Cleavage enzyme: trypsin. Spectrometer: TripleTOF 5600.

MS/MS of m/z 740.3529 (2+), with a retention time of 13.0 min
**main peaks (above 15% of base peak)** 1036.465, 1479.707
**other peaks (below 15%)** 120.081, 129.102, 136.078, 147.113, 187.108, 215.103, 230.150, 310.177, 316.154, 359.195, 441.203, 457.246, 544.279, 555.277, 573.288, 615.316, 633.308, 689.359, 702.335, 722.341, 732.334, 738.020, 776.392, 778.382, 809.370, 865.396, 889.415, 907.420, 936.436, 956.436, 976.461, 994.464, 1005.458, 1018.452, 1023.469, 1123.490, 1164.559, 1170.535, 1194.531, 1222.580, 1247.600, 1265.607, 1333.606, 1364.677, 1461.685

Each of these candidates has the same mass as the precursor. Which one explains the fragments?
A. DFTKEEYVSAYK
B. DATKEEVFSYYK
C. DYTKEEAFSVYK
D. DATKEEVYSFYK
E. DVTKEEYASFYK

The peptide is DVTKEEYASFYK (E).

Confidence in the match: 0.99
Explained peaks: immonium F (120.081), y1-H2O+ (129.102), immonium Y (136.078), y1+ (147.113), a2+ (187.108), b2+ (215.103), int(TK) (230.150), y2+ (310.177), b3+ (316.154), int(TKE) (359.195), y3+ (457.246), y4+ (544.279), b5-H2O+ (555.277), b5+ (573.288), y5+ (615.316), y10++ (633.308), b6+ (702.335), y6+ (778.382), b7+ (865.396), y7-H2O+ (889.415), y7+ (907.420), b8+ (936.436), b9-H2O+ (1005.458), y8-H2O+ (1018.452), b9+ (1023.469), y8+ (1036.465), y9+ (1164.559), b10+ (1170.535), y10-H2O+ (1247.600), y10+ (1265.607), b11+ (1333.606), y11+ (1364.677), p+ (1479.707)